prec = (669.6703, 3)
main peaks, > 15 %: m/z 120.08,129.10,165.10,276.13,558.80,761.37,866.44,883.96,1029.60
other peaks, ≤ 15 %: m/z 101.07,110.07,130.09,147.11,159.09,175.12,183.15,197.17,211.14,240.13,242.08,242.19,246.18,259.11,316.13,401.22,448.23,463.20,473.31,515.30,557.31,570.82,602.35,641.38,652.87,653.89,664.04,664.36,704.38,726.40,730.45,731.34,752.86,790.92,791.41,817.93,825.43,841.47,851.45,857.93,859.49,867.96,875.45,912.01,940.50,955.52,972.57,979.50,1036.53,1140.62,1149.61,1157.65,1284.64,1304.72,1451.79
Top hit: FQPLPGFRDFAPADCAVR
Chance of being right: 90%
Competing matches: n/a
Modified residues: none
Monoisotopic mass: 2005.9833 Da
Mass error: +2.9 ppm
Protein: Histidine--tRNA ligase (Amuc_1397, B2UKU8)
What each peak is: 175.12: y1 +R, 448.23: y4 +CAV, 731.34: y7 +PAD, 761.37: y14 2+, 866.44: y16 2+ +PL, 276.13: b2 +FQ, 752.86: y14-NH3 2+, 857.93: y16-NH3 2+, 259.11: b2-NH3, 240.13: int. APA, 101.07: Q immonium, 120.08: F immonium
Another precursor seems to contribute: KIWEFFQGIEKEGGIVK/3 at m/z 670.04, with 147.11: y1, 242.19: b2, 246.18: y2, 473.31: y5, 557.31: b4, 602.35: y6, 704.38: b5, 851.45: b6, 859.49: y8, 972.57: y9, 979.50: b7, 1029.60: y10, 1036.53: b8, 1149.61: b9, 1157.65: y11, 1304.72: y12, 1451.79: y13

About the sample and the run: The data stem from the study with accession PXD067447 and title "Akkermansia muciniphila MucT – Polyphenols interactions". Sample organism: Akkermansia muciniphila ATCC BAA-835. Cell pellets lysed by sonication in Tris buffer, proteins reduced, alkylated and trypsin digested; peptides analysed by nanoLC-MS/MS on an nLC1000 with an Orbitrap Exploris 480. Sample details: strain: MucT (ATCC BAA-835); material: cells; medium: basal medium; treatment: vehicle control; time: 12 h. The protease used was trypsin. Spectra were acquired by HCD fragmentation; the instrument was Orbitrap Exploris 480.